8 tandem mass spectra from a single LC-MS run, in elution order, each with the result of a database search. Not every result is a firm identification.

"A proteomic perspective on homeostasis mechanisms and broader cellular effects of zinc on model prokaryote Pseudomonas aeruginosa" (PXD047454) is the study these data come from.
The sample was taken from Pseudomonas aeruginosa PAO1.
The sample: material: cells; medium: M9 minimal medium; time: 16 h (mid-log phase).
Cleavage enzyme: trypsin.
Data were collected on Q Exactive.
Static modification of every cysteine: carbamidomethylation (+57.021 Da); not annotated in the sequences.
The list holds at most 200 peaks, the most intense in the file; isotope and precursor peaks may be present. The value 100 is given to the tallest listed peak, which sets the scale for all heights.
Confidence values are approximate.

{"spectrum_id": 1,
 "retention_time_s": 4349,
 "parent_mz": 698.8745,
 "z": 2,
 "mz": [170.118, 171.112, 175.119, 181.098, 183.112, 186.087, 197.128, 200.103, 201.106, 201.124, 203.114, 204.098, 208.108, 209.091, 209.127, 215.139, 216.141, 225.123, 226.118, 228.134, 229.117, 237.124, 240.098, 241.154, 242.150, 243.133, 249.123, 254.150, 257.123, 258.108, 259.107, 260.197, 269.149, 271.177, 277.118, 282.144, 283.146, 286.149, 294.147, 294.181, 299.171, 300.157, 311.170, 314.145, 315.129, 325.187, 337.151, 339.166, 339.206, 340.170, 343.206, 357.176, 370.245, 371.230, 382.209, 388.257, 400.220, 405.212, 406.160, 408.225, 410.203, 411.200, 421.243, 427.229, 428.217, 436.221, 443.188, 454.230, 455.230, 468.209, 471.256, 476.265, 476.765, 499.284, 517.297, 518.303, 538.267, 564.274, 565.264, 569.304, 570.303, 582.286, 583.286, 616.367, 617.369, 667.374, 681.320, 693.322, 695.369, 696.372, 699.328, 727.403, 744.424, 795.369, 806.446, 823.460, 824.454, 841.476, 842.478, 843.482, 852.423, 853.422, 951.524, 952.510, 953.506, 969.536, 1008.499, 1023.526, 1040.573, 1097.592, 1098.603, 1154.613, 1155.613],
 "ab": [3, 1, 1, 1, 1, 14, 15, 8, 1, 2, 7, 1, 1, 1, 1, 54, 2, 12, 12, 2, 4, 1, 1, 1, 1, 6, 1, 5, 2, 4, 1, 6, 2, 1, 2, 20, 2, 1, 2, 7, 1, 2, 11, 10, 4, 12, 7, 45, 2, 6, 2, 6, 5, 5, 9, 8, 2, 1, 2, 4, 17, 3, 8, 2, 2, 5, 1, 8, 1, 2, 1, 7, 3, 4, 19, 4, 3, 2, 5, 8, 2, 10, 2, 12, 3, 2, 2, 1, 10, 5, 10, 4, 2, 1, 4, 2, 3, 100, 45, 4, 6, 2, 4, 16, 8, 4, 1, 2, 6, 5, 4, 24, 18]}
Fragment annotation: y2 +LK = 260.197 | y3 +Q = 388.257 | y4 +E = 517.297 | y5 +V = 616.367 | y6 +Q = 744.424 | y7 +P = 841.476 | y7++ = 421.243 | y8 +Q = 969.536 | y9 +A = 1040.573 | y10 +G = 1097.592 | y11 +G = 1154.613 | b2 +EI = 243.133 | b3 +G = 300.157 | b4 +G = 357.176 | b5 +A = 428.217 | y3-H2O = 370.245 | y3-NH3 = 371.230 | y4-H2O = 499.284 | y6-NH3 = 727.403 | y7-H2O = 823.460 | y7-NH3 = 824.454 | y8-H2O = 951.524 | y8-NH3 = 952.510 | y8-H2O++ = 476.265 | y11-NH3++ = 569.304 | b2-H2O = 225.123 | b3-H2O = 282.144 | b4-H2O = 339.166 | b5-H2O = 410.203 | b6-H2O = 538.267 | a2 = 215.139 | a5 = 400.220 | internal-IG = 171.112 | internal-GGA = 186.087 | internal-AQ = 200.103 | internal-VE-CO = 201.124 | internal-QP = 226.118 | internal-QV = 228.134 | internal-VE = 229.117 | internal-EQ-H2O = 240.098 | internal-QL = 242.150 | internal-GAQ = 257.123 | internal-EQ = 258.108 | internal-IGGA = 299.171 | internal-GGAQ = 314.145 | internal-PQV = 325.187 | internal-PQVE = 454.230 | internal-PQVEQ = 582.286 | internal-PQVEQL = 695.369 | internal-AQ 13C = 201.106 | a2 13C = 216.141 | b3-H2O 13C = 283.146 | b4-H2O 13C = 340.170 | internal-PQVE 13C = 455.230 | y8-H2O++ 13C = 476.765 | y4 13C = 518.303 | internal-PQVEQ 13C = 583.286 | y5 13C = 617.369 | internal-PQVEQL 13C = 696.372 | y7 13C = 842.478 | y7 13C2 = 843.482 | y8-NH3 13C = 953.506 | y10 13C = 1098.603 | y11 13C = 1155.613
Peptide call: EIGGAQPQVEQLK [very high, 99%]
Modified residues: none; Intensity explained: 81%; Protein match: Motility hub protein FimV (fimV, Q9HZA6); Protein's organism: Pseudomonas aeruginosa

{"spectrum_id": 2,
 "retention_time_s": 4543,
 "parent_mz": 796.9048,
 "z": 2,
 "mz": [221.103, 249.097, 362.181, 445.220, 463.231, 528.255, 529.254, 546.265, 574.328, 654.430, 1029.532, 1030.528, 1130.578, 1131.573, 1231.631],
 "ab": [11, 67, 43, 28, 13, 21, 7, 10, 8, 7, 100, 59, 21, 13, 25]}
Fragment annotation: y5 = 574.328 | y9 = 1029.532 | y10 +T = 1130.578 | y11 +T = 1231.631 | b2 +(pyro)-QH = 249.097 | b3 +L = 362.181 | b4 +T = 463.231 | b4-H2O = 445.220 | b5-H2O = 546.265 | a2 = 221.103 | y9 13C = 1030.528 | y10 13C = 1131.573
Peptide call: (pyro)-QHLTTPTQEGQTLR [high, 90%]
Modified residues: cyclisation to pyroglutamate on the N-terminus; Intensity explained: 92%; Protein match: Putative Fis-like DNA-binding protein (PA4853, Q9HUW0); Protein's organism: Pseudomonas aeruginosa

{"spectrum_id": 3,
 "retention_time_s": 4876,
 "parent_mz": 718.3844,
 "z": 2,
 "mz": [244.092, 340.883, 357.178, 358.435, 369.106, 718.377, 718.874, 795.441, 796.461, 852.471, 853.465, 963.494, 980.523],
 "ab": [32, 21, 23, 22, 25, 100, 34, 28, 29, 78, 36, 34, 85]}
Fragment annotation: y7 = 795.441 | y8 +G = 852.471 | y9 +Q = 980.523 | b3 +AGD = 244.092 | b4 +L = 357.178 | y9-NH3 = 963.494
Peptide call: AGDLVQGPALQNPR [high, 90%]
Modified residues: none; Intensity explained: 51%; Protein match: Probable NADH dehydrogenase (PA1056, Q9I4R8); Protein's organism: Pseudomonas aeruginosa

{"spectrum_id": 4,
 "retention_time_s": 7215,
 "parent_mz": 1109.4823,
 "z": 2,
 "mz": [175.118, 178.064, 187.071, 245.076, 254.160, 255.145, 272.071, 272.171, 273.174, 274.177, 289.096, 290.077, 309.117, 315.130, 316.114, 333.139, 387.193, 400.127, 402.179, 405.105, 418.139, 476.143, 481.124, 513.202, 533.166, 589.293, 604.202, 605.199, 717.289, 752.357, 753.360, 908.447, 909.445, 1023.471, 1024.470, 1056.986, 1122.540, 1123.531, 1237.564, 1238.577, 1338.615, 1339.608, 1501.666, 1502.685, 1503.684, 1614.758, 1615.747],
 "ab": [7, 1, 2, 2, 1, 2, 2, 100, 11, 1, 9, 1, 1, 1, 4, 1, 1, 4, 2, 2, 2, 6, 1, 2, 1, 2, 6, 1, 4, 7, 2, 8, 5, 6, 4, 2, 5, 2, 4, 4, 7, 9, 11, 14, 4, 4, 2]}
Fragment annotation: y1 +R = 175.118 | y2 +P = 272.171 | y3 +D = 387.193 | y5 +TT = 589.293 | y6 +Y = 752.357 | y8 +GV = 908.447 | y9 +D = 1023.471 | y10 +V = 1122.540 | y11 +D = 1237.564 | y12 +T = 1338.615 | y13 +Y = 1501.666 | y14 +I = 1614.758 | b2 +AD = 187.071 | b3 +E = 316.114 | b4 +C = 476.143 | b5 +Q = 604.202 | b6 +I = 717.289 | y2-H2O = 254.160 | y2-NH3 = 255.145 | internal-DE = 245.076 | internal-EC-H2O = 272.071 | internal-CQ = 289.096 | internal-EC = 290.077 | internal-ECQ-H2O = 400.127 | internal-CQI = 402.179 | internal-DEC = 405.105 | internal-ECQ = 418.139 | internal-DECQ = 533.166 | y2 13C = 273.174 | y2 13C2 = 274.177 | y6 13C = 753.360 | y8 13C = 909.445 | y9 13C = 1024.470 | y11 13C = 1238.577 | y12 13C = 1339.608 | y14 13C = 1615.747
Peptide call: ADECQIYTDVDGVYTTDPR [very high, 99%]
Modified residues: only the fixed ones; Intensity explained: 89%; Protein match: Aspartokinase (lysC, O69077); Protein's organism: Pseudomonas aeruginosa

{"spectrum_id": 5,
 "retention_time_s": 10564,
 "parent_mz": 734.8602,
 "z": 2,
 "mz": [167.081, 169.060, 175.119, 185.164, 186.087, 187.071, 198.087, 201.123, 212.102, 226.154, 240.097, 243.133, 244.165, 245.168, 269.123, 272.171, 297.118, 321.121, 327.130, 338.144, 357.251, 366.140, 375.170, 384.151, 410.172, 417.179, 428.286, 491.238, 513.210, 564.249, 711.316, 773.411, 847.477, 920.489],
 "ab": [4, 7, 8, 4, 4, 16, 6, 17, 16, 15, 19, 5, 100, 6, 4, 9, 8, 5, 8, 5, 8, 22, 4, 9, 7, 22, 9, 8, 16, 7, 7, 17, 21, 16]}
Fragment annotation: y2 +PK = 244.165 | y3 +I = 357.251 | y4 +A = 428.286 | y8 = 920.489 | b2 +EG = 187.071 | y2-H2O = 226.154 | b2-H2O = 169.060 | b3-H2O = 240.097 | b4-H2O = 297.118 | b5-H2O = 384.151 | internal-GAG = 186.087 | internal-FFD = 410.172 | internal-DMVA = 417.179 | y2 13C = 245.168
Peptide call: EGAGSFFDMVAIPK [high, 90%]
Modified residues: none; Intensity explained: 56%; Protein match: Putrescine-binding periplasmic protein SpuD (spuD, Q9I6J1); Protein's organism: Pseudomonas aeruginosa

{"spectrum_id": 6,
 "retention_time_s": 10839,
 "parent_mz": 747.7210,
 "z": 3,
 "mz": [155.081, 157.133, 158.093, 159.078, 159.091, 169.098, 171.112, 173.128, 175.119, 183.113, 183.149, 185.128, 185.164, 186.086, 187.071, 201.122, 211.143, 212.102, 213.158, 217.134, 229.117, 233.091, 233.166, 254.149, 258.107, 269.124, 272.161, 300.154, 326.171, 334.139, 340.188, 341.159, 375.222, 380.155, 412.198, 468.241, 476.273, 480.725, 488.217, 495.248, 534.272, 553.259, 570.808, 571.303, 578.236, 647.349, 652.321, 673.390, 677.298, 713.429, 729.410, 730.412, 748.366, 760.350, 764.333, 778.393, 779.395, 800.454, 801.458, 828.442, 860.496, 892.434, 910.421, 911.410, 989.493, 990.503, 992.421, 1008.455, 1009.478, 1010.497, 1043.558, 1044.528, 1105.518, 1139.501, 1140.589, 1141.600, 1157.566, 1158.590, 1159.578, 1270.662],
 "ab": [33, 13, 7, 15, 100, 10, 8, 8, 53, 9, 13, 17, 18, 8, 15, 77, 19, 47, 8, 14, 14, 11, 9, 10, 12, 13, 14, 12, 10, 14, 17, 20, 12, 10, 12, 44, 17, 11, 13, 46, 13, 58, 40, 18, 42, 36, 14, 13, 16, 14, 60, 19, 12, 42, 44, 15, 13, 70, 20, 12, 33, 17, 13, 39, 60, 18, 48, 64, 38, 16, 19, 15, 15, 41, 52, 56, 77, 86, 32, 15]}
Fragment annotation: y3 +VEK = 375.222 | y4 +T = 476.273 | y7 +GPV = 729.410 | y8 +A = 800.454 | y10 +GW = 1043.558 | y11 +P = 1140.589 | y11++ = 570.808 | b2 +DL = 229.117 | b3 +P = 326.171 | y15-H2O++ = 828.442 | a2 = 201.122 | internal-GPV = 254.149 | internal-PLE = 340.188 | internal-PGW = 341.159 | internal-PGWA = 412.198 | internal-PLEQYE = 760.350 | Imm-W = 159.091 | y7 13C = 730.412 | y8 13C = 801.458 | y11 13C = 1141.600
Peptide call: DLPLEQYEIPGWAGPVTVEK [high, 90%]
Modified residues: none; Intensity explained: 32%; Protein match: Uracil phosphoribosyltransferase (upp, Q9HVE6); Protein's organism: Pseudomonas aeruginosa
Probably mixed in: DAFMLHYNFPPFSVGECGR, charge 3, m/z 748.67; its peaks: y1 = 175.119 | b2 = 187.071 | b3 = 334.139 | y5 = 578.236 | y6 = 677.298 | y7 = 764.333 | y8 = 911.410 | y9 = 1008.455 | b9 = 1139.501

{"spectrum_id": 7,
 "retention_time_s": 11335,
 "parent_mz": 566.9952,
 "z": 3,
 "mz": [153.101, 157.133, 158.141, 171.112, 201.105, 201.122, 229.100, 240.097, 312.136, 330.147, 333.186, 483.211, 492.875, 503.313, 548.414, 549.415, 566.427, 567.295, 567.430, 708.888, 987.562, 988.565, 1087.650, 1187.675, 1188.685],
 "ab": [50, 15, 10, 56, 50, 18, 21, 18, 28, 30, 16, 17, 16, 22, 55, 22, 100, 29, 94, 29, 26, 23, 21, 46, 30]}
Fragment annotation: y4 = 503.313 | y8 = 987.562 | y10 +TV = 1187.675 | b2 +VA = 171.112 | b2-H2O = 153.101 | internal-PMT-H2O = 312.136 | internal-PMT = 330.147 | y8 13C = 988.565 | y10 13C = 1188.685
Peptide call: VAIPMTVLEELDKLK [high, 90%]
Modified residues: none; Intensity explained: 37%; Protein match: PIN domain-containing protein (PA3919, Q9HX94); Protein's organism: Pseudomonas aeruginosa

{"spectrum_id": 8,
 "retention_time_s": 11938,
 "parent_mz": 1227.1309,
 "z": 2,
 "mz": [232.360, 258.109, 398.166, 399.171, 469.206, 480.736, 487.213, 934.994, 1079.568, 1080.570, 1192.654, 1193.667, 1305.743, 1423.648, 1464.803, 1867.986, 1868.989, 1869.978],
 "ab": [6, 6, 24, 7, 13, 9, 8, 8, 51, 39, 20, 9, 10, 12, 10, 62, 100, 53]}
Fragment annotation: y8 = 1079.568 | y9 +L = 1192.654 | y10 +I = 1305.743 | y16 = 1867.986 | b3 +EGA = 258.109 | y8 13C = 1080.570 | y9 13C = 1193.667 | y16 13C = 1868.989 | y16 13C2 = 1869.978
Peptide call: EGAVSAAPYGSASILPITWMYIR [low, 60%] or another sequence or form [low, 40%]